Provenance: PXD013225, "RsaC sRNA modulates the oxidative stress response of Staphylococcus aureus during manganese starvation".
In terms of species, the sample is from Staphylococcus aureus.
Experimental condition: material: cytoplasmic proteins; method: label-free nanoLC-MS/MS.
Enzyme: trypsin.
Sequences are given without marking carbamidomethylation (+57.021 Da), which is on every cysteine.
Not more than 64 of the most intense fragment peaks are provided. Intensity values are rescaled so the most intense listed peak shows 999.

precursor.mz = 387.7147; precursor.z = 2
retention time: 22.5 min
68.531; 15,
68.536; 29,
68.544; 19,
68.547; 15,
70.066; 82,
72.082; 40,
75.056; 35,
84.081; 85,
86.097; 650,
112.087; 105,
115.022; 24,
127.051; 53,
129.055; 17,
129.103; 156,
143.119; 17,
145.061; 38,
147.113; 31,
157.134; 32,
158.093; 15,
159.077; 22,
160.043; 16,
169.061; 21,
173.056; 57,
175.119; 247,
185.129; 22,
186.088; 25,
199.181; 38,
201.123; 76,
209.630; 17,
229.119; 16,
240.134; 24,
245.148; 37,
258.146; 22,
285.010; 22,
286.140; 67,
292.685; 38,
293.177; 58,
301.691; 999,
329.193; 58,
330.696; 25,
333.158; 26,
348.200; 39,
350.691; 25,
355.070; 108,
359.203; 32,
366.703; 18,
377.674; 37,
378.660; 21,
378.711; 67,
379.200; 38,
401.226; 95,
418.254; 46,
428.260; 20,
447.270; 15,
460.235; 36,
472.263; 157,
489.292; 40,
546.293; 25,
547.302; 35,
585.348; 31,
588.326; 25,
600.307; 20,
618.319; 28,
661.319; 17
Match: GDLASRR
How sure: very strong
Other contenders: -
Calculated mass: 773.4144 Da; Matched intensity: 70%; Bonds covered: 5 of 6; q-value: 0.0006; Organism: Staphylococcus aureus; Neutral mass: 773.415 Da; Stretches of unproven order: S5-R6
Peaks accounted for:
68.531; 15 "unassigned",
68.536; 29 "unassigned",
68.544; 19 "unassigned",
68.547; 15 "unassigned",
70.066; 82 "unassigned",
72.082; 40 "unassigned",
75.056; 35 "unassigned",
84.081; 85 "unassigned",
86.097; 650 "immonium L/I",
112.087; 105 "immonium R-NH3",
115.022; 24 "unassigned",
127.051; 53 "unassigned",
129.055; 17 "unassigned",
129.103; 156 "unassigned",
143.119; 17 "unassigned",
145.061; 38 "a2",
147.113; 31 "unassigned",
157.134; 32 "int(LA-CO)",
158.093; 15 "y1-NH3",
159.077; 22 "int(AS)",
160.043; 16 "unassigned",
169.061; 21 "unassigned",
173.056; 57 "b2",
175.119; 247 "y1",
185.129; 22 "int(LA)",
186.088; 25 "unassigned",
199.181; 38 "unassigned",
201.123; 76 "int(DL-CO)",
209.630; 17 "unassigned",
229.119; 16 "int(DL)",
240.134; 24 "unassigned",
245.148; 37 "y4++",
258.146; 22 "a3",
285.010; 22 "unassigned",
286.140; 67 "b3",
292.685; 38 "y5-H2O++",
293.177; 58 "y5-NH3++",
301.691; 999 "y5++",
329.193; 58 "unassigned",
330.696; 25 "unassigned",
333.158; 26 "unassigned",
348.200; 39 "unassigned",
350.691; 25 "y6-NH3++",
355.070; 108 "unassigned",
359.203; 32 "y6++",
366.703; 18 "unassigned",
377.674; 37 "unassigned",
378.660; 21 "unassigned",
378.711; 67 "prec-H2O++",
379.200; 38 "prec-NH3++",
401.226; 95 "y3-NH3",
418.254; 46 "y3",
428.260; 20 "int(LASR)",
447.270; 15 "unassigned",
460.235; 36 "unassigned",
472.263; 157 "y4-NH3",
489.292; 40 "y4",
546.293; 25 "unassigned",
547.302; 35 "unassigned",
585.348; 31 "y5-NH3",
588.326; 25 "unassigned",
600.307; 20 "b6",
618.319; 28 "unassigned",
661.319; 17 "unassigned"